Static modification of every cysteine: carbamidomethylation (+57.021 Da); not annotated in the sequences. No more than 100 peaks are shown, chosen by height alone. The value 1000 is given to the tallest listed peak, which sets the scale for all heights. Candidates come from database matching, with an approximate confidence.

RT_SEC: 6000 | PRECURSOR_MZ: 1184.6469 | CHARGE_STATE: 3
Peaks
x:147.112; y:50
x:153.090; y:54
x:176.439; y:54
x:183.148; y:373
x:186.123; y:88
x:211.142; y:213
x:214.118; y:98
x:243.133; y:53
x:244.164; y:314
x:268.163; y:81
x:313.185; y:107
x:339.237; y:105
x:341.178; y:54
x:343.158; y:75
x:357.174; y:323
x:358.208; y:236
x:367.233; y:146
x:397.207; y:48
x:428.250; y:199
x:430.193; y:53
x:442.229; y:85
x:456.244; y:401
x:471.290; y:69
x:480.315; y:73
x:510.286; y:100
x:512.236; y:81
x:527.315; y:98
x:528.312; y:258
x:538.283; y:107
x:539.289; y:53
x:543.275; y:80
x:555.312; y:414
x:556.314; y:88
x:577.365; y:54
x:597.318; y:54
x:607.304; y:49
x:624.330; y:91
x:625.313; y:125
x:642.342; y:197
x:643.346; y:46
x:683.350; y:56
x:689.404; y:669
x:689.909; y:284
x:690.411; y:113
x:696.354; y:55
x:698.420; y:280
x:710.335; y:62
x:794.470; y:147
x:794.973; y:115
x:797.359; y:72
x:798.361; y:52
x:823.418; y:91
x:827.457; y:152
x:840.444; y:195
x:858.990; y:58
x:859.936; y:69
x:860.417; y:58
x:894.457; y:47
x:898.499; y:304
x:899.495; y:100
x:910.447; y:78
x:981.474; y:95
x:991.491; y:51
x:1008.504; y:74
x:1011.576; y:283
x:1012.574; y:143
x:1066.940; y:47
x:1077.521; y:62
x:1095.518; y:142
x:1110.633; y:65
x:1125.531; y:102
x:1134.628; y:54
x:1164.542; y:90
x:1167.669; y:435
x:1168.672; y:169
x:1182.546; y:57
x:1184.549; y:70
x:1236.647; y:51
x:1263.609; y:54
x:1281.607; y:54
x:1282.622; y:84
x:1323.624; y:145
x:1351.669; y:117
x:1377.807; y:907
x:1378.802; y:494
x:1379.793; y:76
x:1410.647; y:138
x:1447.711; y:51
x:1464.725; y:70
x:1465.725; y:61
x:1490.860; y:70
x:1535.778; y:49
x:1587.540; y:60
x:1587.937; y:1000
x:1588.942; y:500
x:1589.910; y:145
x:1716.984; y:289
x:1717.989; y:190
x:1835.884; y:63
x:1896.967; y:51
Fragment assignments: [(147.112, "y1 +K"), (244.164, "y2 +P"), (358.208, "y3 +N"), (471.290, "y4 +L"), (528.312, "y5 +G"), (698.420, "y7 +GL"), (827.457, "y8 +E"), (898.499, "y9 +A"), (1011.576, "y10 +I"), (1110.633, "y11 +V"), (1167.669, "y12 +G"), (1377.807, "y14 +PI"), (689.404, "y14^2+"), (1587.937, "y16 +PL"), (794.470, "y16^2+"), (1716.984, "y17 +E"), (858.990, "y17^2+"), (243.133, "b2 +LE"), (357.174, "b3 +N"), (456.244, "b4 +V"), (555.312, "b5 +V"), (642.342, "b6 +S"), (840.444, "b8 +PT"), (1236.647, "b12"), (1351.669, "b13 +D"), (1535.778, "b15 +IA"), (341.178, "y3-NH3"), (538.283, "b5-NH3"), (624.330, "b6-H2O"), (625.313, "b6-NH3"), (823.418, "b8-NH3"), (1447.711, "b14-NH3"), (428.250, "a4"), (527.315, "a5"), (183.148, "int(PL-CO)"), (186.123, "int(NV-CO)"), (211.142, "int(PL)"), (214.118, "int(NV)"), (268.163, "int(PIG)"), (313.185, "int(NVV)"), (343.158, "int(ENV)"), (367.233, "int(PIGV)"), (397.207, "int(PADI)"), (430.193, "int(NSVE)"), (442.229, "int(ENVV)"), (480.315, "int(PIGVI)"), (512.236, "int(PADID)"), (577.365, "int(PLPIGV)"), (539.289, "b5-NH3 13C"), (556.314, "b5 13C"), (643.346, "b6 13C"), (689.909, "y14^2+ 13C"), (690.411, "y14^2+ 13C2"), (794.973, "y16^2+ 13C"), (899.495, "y9 13C"), (1012.574, "y10 13C"), (1168.672, "y12 13C"), (1378.802, "y14 13C"), (1588.942, "y16 13C"), (1717.989, "y17 13C")]
Assignment: LENVVSPTPADIDIANSVEPLPIGVIAEGLGLNPK (secure, 99%)
Modified residues: none; Explained intensity: 80%; Protein: formate--tetrahydrofolate ligase (Mp_7g15390, A0AAF6BZV5); Position in protein: 7-41; Organism: Marchantia polymorpha; Observed mass: 3550.919 Da; Order taken from the database: L1-E2, P7-T8, P9-I12, I14-A15, N16-V18, P20-L21, P22-I23, G29-L30

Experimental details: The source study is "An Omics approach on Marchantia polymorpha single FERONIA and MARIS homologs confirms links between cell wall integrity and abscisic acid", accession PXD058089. organism=Marchantia polymorpha. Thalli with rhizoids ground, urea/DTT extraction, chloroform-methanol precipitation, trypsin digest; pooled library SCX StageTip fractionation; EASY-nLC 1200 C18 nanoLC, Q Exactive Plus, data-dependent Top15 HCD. The sample: run type: fraction series; material: thallus with rhizoids; pooled conditions: Tak-1, Tak-2, Mpfer-1, Mpmri-1; extract: strong cation exchange fractionation; fraction: SCX fraction 8. Digestion enzyme: trypsin. Acquisition: HCD on Q Exactive Plus.